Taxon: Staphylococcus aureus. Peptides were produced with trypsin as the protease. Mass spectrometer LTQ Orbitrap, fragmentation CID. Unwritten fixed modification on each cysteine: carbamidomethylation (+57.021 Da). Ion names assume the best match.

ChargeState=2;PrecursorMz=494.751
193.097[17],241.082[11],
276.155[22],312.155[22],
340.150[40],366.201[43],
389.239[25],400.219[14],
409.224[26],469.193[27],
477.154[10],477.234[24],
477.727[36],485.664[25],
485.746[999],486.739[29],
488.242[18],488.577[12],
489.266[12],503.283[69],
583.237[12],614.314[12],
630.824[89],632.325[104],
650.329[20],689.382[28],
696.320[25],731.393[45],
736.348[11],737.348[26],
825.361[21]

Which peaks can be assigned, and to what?
241.08,b2-NH3
276.16,y2
340.15,b3-NH3
366.20,y6^2
389.24,y3
469.19,b4-NH3
485.75,precursor-H2O^2
503.28,y4
583.24,b5-NH3
614.31,y5-H2O
632.33,y5
696.32,b6-NH3
731.39,y6
825.36,b7-NH3

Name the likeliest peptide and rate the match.
QEVENLEK [99%]

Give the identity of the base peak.
The peak at m/z 485.746 is the ion precursor-H2O^2, which here means the whole peptide after loss of water.

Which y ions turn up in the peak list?
y2, y3, y4, y5 and y6.